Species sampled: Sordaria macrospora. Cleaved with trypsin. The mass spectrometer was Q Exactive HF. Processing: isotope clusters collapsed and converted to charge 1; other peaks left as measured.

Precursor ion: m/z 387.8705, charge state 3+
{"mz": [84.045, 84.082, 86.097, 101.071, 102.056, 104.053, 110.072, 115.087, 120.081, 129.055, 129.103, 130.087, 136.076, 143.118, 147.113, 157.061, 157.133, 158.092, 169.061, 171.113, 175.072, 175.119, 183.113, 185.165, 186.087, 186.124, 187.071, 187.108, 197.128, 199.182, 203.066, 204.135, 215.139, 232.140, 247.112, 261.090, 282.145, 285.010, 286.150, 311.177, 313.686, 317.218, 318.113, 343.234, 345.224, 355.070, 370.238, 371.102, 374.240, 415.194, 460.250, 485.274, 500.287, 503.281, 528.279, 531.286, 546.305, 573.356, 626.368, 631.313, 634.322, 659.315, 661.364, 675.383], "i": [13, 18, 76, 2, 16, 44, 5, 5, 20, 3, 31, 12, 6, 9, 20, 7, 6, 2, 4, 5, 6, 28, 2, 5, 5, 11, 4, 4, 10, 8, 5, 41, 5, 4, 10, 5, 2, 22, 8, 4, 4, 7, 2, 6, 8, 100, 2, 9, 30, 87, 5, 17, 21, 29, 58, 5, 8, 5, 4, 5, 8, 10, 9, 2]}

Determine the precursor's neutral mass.
1160.590 Da, obtained as 3 × (m/z − 1.00728).

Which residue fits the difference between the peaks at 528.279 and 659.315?
Between the peaks lies a gap of 131.036, matching methionine (M), for which the residue mass is 131.040.

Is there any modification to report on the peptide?
Nope.

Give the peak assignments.
imm E-H2O 84.045
imm K-NH3 84.082
imm L/I 86.097
imm E 102.056
imm M 104.053
y1-H2O+ 129.103
y1-NH3+ 130.087
GL-CO internal 143.118
y1+ 147.113
EG-H2O internal 169.061
GL internal 171.113
y2-H2O+ 186.124
EG internal 187.071
y2-NH3+ 187.108
y2+ 204.135
ME internal 261.090
b2+ 286.150
y3+ 317.218
MEG internal 318.113
y4+ 374.240
b3+ 415.194
y5-H2O+ 485.274
a4+ 500.287
y5+ 503.281
b4+ 528.279
y6+ 634.322
b5+ 659.315

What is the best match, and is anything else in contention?
REEIMEGLGK (confident, 99%)

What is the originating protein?
glutamine--fructose-6-phosphate transaminase (isomerizing) (SMACR_00314, A0A8S9A5X9), residues 521 to 530.